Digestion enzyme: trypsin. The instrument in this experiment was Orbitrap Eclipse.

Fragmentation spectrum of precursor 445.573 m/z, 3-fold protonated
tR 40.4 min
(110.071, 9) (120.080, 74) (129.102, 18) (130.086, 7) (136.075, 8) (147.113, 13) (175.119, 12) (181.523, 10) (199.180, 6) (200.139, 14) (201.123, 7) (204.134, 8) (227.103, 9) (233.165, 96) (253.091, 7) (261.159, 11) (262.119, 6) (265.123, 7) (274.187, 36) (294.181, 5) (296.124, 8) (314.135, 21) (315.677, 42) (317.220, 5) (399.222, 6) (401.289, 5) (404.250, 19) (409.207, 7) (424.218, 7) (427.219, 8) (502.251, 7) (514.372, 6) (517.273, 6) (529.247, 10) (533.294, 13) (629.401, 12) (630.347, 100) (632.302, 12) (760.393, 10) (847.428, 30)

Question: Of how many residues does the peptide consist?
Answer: The peptide has 11 residues.

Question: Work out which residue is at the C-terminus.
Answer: R = arginine.

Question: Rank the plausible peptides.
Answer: LFNLSKDQDVR [99%]

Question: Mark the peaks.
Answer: 120.080 immonium F, 175.119 y1, 201.123 int(LS), 233.165 a2, 261.159 b2, 262.119 int(FN), 274.187 y2, 424.218 y7 2+, 517.273 y4, 632.302 y5, 760.393 y6, 847.428 y7
Looks chimeric with: FIPESIGK, charge 2, m/z 445.75; its peaks: 147.113 y1, 204.134 y2, 317.220 y3, 404.250 y4, 533.294 y5, 630.347 y6